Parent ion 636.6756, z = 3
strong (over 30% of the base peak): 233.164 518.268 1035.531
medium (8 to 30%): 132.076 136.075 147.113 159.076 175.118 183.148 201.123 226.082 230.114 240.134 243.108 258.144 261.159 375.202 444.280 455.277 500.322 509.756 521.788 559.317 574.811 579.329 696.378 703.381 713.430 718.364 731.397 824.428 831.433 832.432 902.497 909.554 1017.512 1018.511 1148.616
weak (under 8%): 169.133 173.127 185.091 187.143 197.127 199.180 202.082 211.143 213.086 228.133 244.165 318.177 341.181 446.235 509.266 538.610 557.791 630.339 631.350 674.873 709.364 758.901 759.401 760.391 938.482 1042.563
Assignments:
147.11 → y1
173.13 → int SL-28
183.15 → int LP-28
201.12 → int SL
211.14 → int LP
228.13 → int LN
233.16 → a2
240.13 → int GSL-18
243.11 → int NQ
258.14 → int GSL
261.16 → b2
318.18 → y3
375.20 → b3
446.24 → y4
509.76 → y10-17^2
518.27 → y10^2
559.32 → y5
574.81 → y11^2
631.35 → y12^2
674.87 → y13^2
696.38 → y6
703.38 → y14^2
758.90 → y15-17^2
759.40 → y15-17^2 iso1
760.39 → b7
824.43 → y8
938.48 → y9
1018.51 → y10-17
1035.53 → y10
1148.62 → y11
Shortlist:
- FLNQGSLLPNGAHLQNGK - secure
PTMs: none
Elemental formula: C84H134N26O25
Calculated monoisotopic mass: 1907.0013 Da
Error: +1.9 ppm
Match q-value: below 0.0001
Measured neutral mass: 1907.005 Da
Stretches of unproven order: F1-L2, G11-A12, N16-G17

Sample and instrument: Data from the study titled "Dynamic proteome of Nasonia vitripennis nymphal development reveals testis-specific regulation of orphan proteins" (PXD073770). The sample derives from Nasonia vitripennis. enzyme=trypsin. The instrument used was Q Exactive HF.